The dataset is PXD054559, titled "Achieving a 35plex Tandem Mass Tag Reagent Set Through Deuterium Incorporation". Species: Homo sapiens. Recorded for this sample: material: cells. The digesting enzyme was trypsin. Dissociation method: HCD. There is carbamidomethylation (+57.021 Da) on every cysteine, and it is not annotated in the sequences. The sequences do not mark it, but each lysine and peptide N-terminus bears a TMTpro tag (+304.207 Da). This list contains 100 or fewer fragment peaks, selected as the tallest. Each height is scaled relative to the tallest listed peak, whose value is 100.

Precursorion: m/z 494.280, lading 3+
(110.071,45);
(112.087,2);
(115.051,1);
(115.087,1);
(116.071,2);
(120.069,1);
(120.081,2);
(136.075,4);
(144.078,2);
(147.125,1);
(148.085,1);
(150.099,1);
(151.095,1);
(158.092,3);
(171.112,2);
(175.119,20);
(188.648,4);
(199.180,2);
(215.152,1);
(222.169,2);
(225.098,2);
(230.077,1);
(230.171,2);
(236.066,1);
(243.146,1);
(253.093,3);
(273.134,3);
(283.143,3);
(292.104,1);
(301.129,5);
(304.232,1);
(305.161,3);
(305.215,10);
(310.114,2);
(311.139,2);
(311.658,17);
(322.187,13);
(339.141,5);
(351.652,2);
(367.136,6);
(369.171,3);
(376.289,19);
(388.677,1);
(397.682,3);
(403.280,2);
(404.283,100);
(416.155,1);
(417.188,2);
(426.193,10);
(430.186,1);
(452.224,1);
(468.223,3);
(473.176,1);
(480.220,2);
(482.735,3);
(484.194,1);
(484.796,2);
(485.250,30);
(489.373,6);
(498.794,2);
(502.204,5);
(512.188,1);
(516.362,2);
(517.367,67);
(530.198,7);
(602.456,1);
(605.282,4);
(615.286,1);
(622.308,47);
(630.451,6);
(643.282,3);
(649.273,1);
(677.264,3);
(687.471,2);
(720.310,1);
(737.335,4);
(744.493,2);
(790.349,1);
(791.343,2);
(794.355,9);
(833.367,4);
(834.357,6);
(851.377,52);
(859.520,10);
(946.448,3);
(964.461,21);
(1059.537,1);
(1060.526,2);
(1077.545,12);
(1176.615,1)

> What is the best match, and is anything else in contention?
VILGGDHYFR
Posterior probability: 99%

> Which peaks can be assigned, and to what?
ion	m/z
b1	404.283
b2	517.367
y7	851.377
y4	622.308
imm. H	110.071
y3	485.250
y8	964.461
y1	175.119
a1	376.289
y4 2+	311.658
y2	322.187
y9	1077.545
cleaved tag	305.215
y7 2+	426.193
b6	859.520
y6	794.355
int(GGDH)	367.136
y7-NH3	834.357
a2	489.373
b3	630.451
int(HY)	301.129
y7-H2O	833.367
y5	737.335
y4-NH3	605.282
imm. Y	136.075
y3-NH3	468.223
int(HY-CO)	273.134
y6 2+	397.682
int(DH)	253.093
int(YF-CO)	283.143
y8 2+	482.735
y2-NH3	305.161
y1-NH3	158.092
y5 2+	369.171
y8-H2O	946.448
int(GDH)	310.114
b4	687.471
int(DH-CO)	225.098
b5	744.493
imm. F	120.081
imm. R-NH3	112.087
y9-NH3	1060.526
int(LG)	171.112
b7 2+	498.794
int(YF)	311.139
y7-H2O 2+	417.188
int(DHY)	416.155
y5-NH3	720.310
y6-H2O 2+	388.677
int(GG)	115.051
a3	602.456
int(GGD)	230.077
int(GDHY)	473.176
y9-H2O	1059.537

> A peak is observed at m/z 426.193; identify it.
mz=426.193; ion=y7 2+; description=the last 7 residues (GGDHYFR), charge 2+

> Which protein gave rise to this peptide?
Kinesin-like protein KIF14 (KIF14, Q15058), residues 888 to 897.

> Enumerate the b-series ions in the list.
b1, b2, b3, b4, b5, b6 and b7.

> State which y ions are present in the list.
y1, y2, y3, y4, y5, y6, y7, y8 and y9.